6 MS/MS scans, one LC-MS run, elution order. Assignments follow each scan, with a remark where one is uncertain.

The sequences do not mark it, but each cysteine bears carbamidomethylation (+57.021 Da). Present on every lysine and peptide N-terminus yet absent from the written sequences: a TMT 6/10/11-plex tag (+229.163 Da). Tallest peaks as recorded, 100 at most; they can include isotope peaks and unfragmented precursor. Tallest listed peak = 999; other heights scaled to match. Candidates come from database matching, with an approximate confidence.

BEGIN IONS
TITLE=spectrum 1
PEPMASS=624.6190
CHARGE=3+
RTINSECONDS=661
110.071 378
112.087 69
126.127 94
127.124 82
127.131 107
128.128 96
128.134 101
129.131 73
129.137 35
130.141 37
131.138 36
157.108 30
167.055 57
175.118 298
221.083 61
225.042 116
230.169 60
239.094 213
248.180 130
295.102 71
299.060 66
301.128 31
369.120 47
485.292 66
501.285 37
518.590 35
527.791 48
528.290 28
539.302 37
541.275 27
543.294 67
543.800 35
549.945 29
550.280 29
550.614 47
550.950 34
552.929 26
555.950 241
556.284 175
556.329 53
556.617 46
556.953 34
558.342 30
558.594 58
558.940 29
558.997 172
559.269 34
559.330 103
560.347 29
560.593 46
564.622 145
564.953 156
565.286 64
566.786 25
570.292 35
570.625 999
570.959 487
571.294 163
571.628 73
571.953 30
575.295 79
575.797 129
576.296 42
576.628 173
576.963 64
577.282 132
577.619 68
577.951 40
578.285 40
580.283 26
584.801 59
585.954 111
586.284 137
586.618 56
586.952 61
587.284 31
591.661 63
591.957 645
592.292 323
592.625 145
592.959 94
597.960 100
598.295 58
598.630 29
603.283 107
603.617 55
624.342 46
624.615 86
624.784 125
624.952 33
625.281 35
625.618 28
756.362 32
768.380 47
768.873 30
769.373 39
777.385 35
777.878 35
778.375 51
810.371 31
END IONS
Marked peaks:
  110.071 Imm-H
  112.087 Imm-R-NH3
  126.127 reporter ion
  127.124 reporter ion
  127.131 reporter ion
  128.128 reporter ion
  128.134 reporter ion
  129.131 reporter ion
  129.137 reporter ion
  130.141 reporter ion
  131.138 reporter ion
  157.108 y_1-H2O
  175.118 y_1
  230.169 intact tag
  485.292 y_4
  501.285 b_3-H3PO4
  539.302 y_5-NH3
  556.329 y_5
  591.957 precursor-H3PO4+++
  592.292 precursor-H3PO4+++ iso1
  592.625 precursor-H3PO4+++ iso2
  592.959 precursor-H3PO4+++ iso3
  603.283 precursor-CH4SO+++
  603.617 precursor-CH4SO+++ iso1
  624.615 precursor+++
  624.952 precursor+++ iso1
  625.281 precursor+++ iso2
  625.618 precursor+++ iso3
Interpretation: TT(+79.97)SQSSMHM(+15.99)APGRR, probability 40%; alternatively TTS(+79.97)QSSM(+15.99)HMAPGRR, probability 30%; alternatively TT(+79.97)SQSSM(+15.99)HMAPGRR, probability 15%; alternatively T(+79.97)TSQSSM(+15.99)HMAPGRR, probability 10%
Neutral mass: 1870.835 Da

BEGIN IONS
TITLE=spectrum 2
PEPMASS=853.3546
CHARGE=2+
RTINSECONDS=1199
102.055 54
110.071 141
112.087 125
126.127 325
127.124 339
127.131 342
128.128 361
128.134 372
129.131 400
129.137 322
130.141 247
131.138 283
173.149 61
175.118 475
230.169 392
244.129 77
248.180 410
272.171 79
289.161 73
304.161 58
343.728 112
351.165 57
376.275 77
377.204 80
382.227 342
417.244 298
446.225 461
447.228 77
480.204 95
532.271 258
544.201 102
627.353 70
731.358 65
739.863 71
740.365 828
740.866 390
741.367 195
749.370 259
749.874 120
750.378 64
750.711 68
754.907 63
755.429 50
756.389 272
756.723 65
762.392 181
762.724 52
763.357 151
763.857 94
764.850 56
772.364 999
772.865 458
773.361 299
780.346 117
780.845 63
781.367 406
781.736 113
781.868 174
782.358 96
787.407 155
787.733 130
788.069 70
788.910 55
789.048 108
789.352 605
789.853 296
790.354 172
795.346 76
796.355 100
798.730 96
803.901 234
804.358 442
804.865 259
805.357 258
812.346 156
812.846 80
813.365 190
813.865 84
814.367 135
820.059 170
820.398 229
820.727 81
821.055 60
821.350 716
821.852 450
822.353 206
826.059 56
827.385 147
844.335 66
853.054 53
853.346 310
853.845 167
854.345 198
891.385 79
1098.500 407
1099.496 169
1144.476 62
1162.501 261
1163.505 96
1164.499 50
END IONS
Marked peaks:
  102.055 Imm-E
  112.087 Imm-R-NH3
  126.127 reporter ion
  127.124 reporter ion
  127.131 reporter ion
  128.128 reporter ion
  128.134 reporter ion
  129.131 reporter ion
  129.137 reporter ion
  130.141 reporter ion
  131.138 reporter ion
  175.118 y_1
  230.169 intact tag
  304.161 y_2
  377.204 b_1
  417.244 y_3
  446.225 b_2-H3PO4
  447.228 b_2-H3PO4 iso1
  480.204 b_2-CH4SO
  532.271 y_4
  544.201 b_2
  804.358 precursor-H3PO4++
  804.865 precursor-H3PO4++ iso1
  821.350 precursor-CH4SO++
  821.852 precursor-CH4SO++ iso1
  822.353 precursor-CH4SO++ iso2
  827.385 y_7-CH4SO
  853.346 precursor++
  853.845 precursor++ iso1
  854.345 precursor++ iso2
  891.385 y_7
  1098.500 y_10-CH4SO
  1099.496 y_10-CH4SO iso1
  1162.501 y_10
  1163.505 y_10 iso1
  1164.499 y_10 iso2
Interpretation: M(+15.99)S(+79.97)PSSPM(+15.99)DDIER, probability 99%
Precursor error: +0.4 ppm; Backbone bonds with an ion: 7 of 11; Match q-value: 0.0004; Neutral mass: 1704.695 Da

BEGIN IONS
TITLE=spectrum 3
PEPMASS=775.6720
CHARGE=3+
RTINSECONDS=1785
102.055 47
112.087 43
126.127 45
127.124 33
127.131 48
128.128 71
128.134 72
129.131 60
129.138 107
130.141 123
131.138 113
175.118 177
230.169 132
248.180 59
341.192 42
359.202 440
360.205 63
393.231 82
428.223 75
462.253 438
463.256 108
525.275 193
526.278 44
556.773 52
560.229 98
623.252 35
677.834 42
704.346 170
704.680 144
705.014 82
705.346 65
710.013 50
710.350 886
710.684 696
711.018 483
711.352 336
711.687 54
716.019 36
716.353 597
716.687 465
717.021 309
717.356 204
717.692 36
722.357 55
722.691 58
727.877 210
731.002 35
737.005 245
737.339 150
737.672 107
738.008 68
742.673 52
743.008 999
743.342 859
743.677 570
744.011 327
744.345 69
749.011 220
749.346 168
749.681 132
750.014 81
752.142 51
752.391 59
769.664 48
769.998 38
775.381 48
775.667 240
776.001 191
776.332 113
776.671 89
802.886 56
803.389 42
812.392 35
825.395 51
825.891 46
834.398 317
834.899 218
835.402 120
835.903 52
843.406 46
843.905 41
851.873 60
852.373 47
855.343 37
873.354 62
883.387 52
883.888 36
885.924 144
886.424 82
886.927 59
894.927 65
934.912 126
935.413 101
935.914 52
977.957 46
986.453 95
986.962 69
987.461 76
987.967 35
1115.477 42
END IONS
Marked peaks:
  102.055 Imm-E
  112.087 Imm-R-NH3
  126.127 reporter ion
  127.124 reporter ion
  127.131 reporter ion
  128.128 reporter ion
  128.134 reporter ion
  129.131 reporter ion
  129.138 reporter ion
  130.141 reporter ion
  131.138 reporter ion
  175.118 y_1
  230.169 intact tag
  341.192 y_3-H2O
  359.202 y_3
  360.205 y_3 iso1
  393.231 b_1
  428.223 y_4-H3PO4
  462.253 b_2-H3PO4
  463.256 b_2-H3PO4 iso1
  525.275 y_5-H3PO4
  526.278 y_5-H3PO4 iso1
  556.773 y_10-H3PO4++
  560.229 b_2
  623.252 y_5
  677.834 y_12-H3PO4++
  743.008 precursor-H3PO4+++
  743.342 precursor-H3PO4+++ iso1
  743.677 precursor-H3PO4+++ iso2
  744.011 precursor-H3PO4+++ iso3
  769.664 precursor-H2O+++
  769.998 precursor-H2O+++ iso1
  775.667 precursor+++
  776.001 precursor+++ iso1
  776.332 precursor+++ iso2
  776.671 precursor+++ iso3
  802.886 b_12-H3PO4++
  803.389 b_12-H3PO4++ iso1
  834.398 y_15-H3PO4++
  834.899 y_15-H3PO4++ iso1
  835.402 y_15-H3PO4++ iso2
  835.903 y_15-H3PO4++ iso3
  851.873 b_12++
  852.373 b_12++ iso1
  855.343 b_5-H2O
  873.354 b_5
  883.387 y_15++
  883.888 y_15++ iso1
  934.912 b_14-H3PO4++
  935.413 b_14-H3PO4++ iso1
  935.914 b_14-H3PO4++ iso2
  1115.477 b_7
Interpretation: YS(+79.97)PSELEQESSRPS(+79.97)PSR, probability 95%
Precursor error: +0.7 ppm; Backbone bonds with an ion: 7 of 16; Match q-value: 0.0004; Neutral mass: 2323.994 Da

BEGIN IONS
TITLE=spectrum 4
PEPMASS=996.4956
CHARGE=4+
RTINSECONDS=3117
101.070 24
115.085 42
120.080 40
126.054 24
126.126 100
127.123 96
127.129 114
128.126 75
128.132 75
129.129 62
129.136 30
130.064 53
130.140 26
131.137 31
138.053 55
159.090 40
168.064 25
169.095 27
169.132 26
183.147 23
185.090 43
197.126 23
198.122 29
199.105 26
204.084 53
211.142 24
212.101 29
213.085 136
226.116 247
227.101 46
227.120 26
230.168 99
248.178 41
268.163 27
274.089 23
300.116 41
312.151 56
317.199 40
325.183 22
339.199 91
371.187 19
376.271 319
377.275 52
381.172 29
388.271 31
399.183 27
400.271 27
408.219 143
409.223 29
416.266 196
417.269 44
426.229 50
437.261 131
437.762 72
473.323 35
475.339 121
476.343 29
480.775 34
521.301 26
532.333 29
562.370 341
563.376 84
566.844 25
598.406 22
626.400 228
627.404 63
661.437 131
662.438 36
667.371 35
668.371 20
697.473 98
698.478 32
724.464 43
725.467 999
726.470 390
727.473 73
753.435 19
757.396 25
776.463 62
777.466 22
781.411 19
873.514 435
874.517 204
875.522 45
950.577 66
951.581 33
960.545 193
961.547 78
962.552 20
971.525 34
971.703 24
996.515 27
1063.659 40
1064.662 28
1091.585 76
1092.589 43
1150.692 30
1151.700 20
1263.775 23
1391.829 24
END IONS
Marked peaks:
  101.070 Imm-Q
  126.126 reporter ion
  127.123 reporter ion
  127.129 reporter ion
  128.126 reporter ion
  128.132 reporter ion
  129.129 reporter ion
  129.136 reporter ion
  130.140 reporter ion
  131.137 reporter ion
  159.090 Imm-W
  169.132 int(VP-CO)
  183.147 int(PL-CO)
  185.090 int(SP)
  197.126 int(VP)
  198.122 int(PQ-CO)
  211.142 int(PL)
  213.085 int(PD)
  226.116 int(PQ)
  227.120 int(PQ) iso1
  230.168 intact tag
  300.116 int(SPD)
  312.151 int(PDV)
  317.199 b_1
  325.183 int(VPQ)
  339.199 int(PQL)
  376.271 y_1
  377.275 y_1 iso1
  388.271 a_2
  399.183 int(SPDV)
  416.266 b_2
  417.269 b_2 iso1
  426.229 int(PQLS)
  437.261 y_6++
  437.762 y_6++ iso1
  475.339 y_2
  476.343 y_2 iso1
  480.775 y_7++
  562.370 y_3
  563.376 y_3 iso1
  598.406 a_4
  626.400 b_4
  627.404 b_4 iso1
  661.437 y_4
  662.438 y_4 iso1
  667.371 int(PQLSLQ)
  668.371 int(PQLSLQ) iso1
  697.473 a_5
  698.478 a_5 iso1
  725.467 b_5
  726.470 b_5 iso1
  727.473 b_5 iso2
  776.463 y_5
  777.466 y_5 iso1
  873.514 y_6
  874.517 y_6 iso1
  875.522 y_6 iso2
  950.577 b_7
  951.581 b_7 iso1
  960.545 y_7
  961.547 y_7 iso1
  962.552 y_7 iso2
  1063.659 b_8
  1064.662 b_8 iso1
  1091.585 y_8
  1092.589 y_8 iso1
  1150.692 b_9
  1151.700 b_9 iso1
  1263.775 b_10
  1391.829 b_11
Interpretation: SVPLVPQLSLQNSQTS(+79.97)NANDWSSEMSPDVSVK, probability 25%; alternatively SVPLVPQLSLQNS(+79.97)QTSNANDWSSEMSPDVSVK, probability 25%; alternatively SVPLVPQLSLQNSQTSNANDWS(+79.97)SEMSPDVSVK, probability 20%; alternatively SVPLVPQLSLQNSQTSNANDWSS(+79.97)EMSPDVSVK, probability 20%
Neutral mass: 3981.953 Da

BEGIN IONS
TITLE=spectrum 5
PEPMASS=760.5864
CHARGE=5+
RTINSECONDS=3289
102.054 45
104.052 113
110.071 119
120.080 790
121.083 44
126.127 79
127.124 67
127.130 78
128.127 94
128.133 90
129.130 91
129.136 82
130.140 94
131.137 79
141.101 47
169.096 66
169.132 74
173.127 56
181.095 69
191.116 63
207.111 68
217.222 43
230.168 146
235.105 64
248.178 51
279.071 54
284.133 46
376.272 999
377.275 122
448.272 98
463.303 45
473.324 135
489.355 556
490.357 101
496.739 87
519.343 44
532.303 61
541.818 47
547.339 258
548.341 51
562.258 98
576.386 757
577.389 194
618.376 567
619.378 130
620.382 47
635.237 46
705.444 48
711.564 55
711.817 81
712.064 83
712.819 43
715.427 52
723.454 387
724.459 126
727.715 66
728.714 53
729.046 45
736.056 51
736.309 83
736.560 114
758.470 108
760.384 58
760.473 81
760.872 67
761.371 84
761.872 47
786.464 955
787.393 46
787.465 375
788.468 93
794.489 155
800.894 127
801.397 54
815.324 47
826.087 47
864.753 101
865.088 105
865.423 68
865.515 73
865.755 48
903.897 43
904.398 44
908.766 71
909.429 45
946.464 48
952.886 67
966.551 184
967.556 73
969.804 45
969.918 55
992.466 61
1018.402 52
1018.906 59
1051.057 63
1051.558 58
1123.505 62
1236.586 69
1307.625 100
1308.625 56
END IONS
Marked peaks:
  102.054 Imm-E
  104.052 Imm-M
  110.071 Imm-H
  120.080 Imm-F
  121.083 Imm-F iso1
  126.127 reporter ion
  127.124 reporter ion
  127.130 reporter ion
  128.127 reporter ion
  128.133 reporter ion
  129.130 reporter ion
  129.136 reporter ion
  130.140 reporter ion
  131.137 reporter ion
  141.101 int(AP-CO)
  169.096 int(AP)
  207.111 int(FS-CO)
  230.168 intact tag
  235.105 int(FS)
  279.071 int(PT(+79.97))
  376.272 y_1
  377.275 y_1 iso1
  448.272 b_2
  489.355 y_2
  490.357 y_2 iso1
  519.343 a_3
  547.339 b_3
  548.341 b_3 iso1
  576.386 y_3
  577.389 y_3 iso1
  618.376 b_4
  619.378 b_4 iso1
  620.382 b_4 iso2
  635.237 int(PSSS(+79.97)PV)
  705.444 y_4-H2O
  715.427 b_5
  723.454 y_4
  724.459 y_4 iso1
  758.470 a_6
  786.464 b_6
  787.465 b_6 iso1
  788.468 b_6 iso2
  794.489 y_5
  966.551 b_8-H3PO4
  967.556 b_8-H3PO4 iso1
  1051.057 y_17++
  1051.558 y_17++ iso1
Interpretation: AFVAPAPT(+79.97)PSSS(+79.97)PVPTLSAHQQEMLAAFSLK, probability 55%; alternatively AFVAPAPT(+79.97)PSS(+79.97)SPVPTLSAHQQEMLAAFSLK, probability 15%; alternatively AFVAPAPT(+79.97)PS(+79.97)SSPVPTLSAHQQEMLAAFSLK, probability 15%
Neutral mass: 3797.896 Da

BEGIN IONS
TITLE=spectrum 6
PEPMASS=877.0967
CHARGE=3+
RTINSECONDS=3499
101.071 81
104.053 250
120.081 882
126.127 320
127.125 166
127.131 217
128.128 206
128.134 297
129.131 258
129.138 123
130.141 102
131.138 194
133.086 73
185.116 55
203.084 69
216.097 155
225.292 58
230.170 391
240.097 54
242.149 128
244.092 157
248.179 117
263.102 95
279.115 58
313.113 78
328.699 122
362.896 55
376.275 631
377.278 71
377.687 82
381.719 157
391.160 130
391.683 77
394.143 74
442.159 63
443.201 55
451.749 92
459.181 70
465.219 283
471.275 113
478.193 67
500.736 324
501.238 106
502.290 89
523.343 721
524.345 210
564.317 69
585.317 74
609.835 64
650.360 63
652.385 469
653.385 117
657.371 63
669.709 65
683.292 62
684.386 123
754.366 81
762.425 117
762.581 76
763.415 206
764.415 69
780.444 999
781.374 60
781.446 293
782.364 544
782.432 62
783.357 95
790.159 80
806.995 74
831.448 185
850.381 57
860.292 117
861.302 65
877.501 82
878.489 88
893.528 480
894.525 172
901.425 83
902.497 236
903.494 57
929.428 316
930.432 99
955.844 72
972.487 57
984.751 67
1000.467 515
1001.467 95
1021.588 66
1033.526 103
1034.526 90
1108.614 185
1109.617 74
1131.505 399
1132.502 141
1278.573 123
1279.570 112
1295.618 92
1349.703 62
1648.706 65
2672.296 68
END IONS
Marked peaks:
  101.071 Imm-Q
  104.053 Imm-M
  120.081 Imm-F
  126.127 reporter ion
  127.125 reporter ion
  127.131 reporter ion
  128.128 reporter ion
  128.134 reporter ion
  129.131 reporter ion
  129.138 reporter ion
  130.141 reporter ion
  131.138 reporter ion
  203.084 int(AM)
  216.097 int(QS)
  230.170 intact tag
  242.149 int(QI)
  244.092 int(DQ)
  263.102 int(FD)
  279.115 int(MF)
  376.275 y_1
  377.278 y_1 iso1
  381.719 y_4-H2O++
  391.160 int(FDQ)
  394.143 int(MFD)
  459.181 int(DQSQ)
  471.275 b_3-H3PO4
  478.193 int(FDQS)
  502.290 y_6-H2O++
  523.343 y_2
  524.345 y_2 iso1
  585.317 b_4-H3PO4
  609.835 y_8-H2O++
  652.385 y_3
  653.385 y_3 iso1
  683.292 b_4
  684.386 b_5-H3PO4
  754.366 a_5
  762.425 y_4-H2O
  763.415 y_4-NH3
  764.415 y_4-NH3 iso1
  780.444 y_4
  781.446 y_4 iso1
  782.364 b_5
  831.448 b_6-H3PO4
  893.528 y_5
  894.525 y_5 iso1
  902.497 b_7-H3PO4
  903.494 b_7-H3PO4 iso1
  929.428 b_6
  930.432 b_6 iso1
  1000.467 b_7
  1001.467 b_7 iso1
  1021.588 y_6
  1033.526 b_8-H3PO4
  1034.526 b_8-H3PO4 iso1
  1108.614 y_7
  1109.617 y_7 iso1
  1131.505 b_8
  1132.502 b_8 iso1
  1278.573 b_9
  1279.570 b_9 iso1
  1295.618 b_10-H3PO4
Interpretation: ATS(+79.97)NVFAMFDQSQIQEFK, probability 70%; alternatively AT(+79.97)SNVFAMFDQSQIQEFK, probability 30%
Neutral mass: 2628.268 Da

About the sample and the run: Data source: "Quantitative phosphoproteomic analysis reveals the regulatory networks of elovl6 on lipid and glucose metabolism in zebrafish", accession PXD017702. Species: Danio rerio. Experimental condition: material: liver; extract: IMAC phosphopeptide enrichment; tmt mix: wild type and elovl6 knockout livers. Cleaved with trypsin. Recorded with HCD fragmentation (instrument: Q Exactive Plus).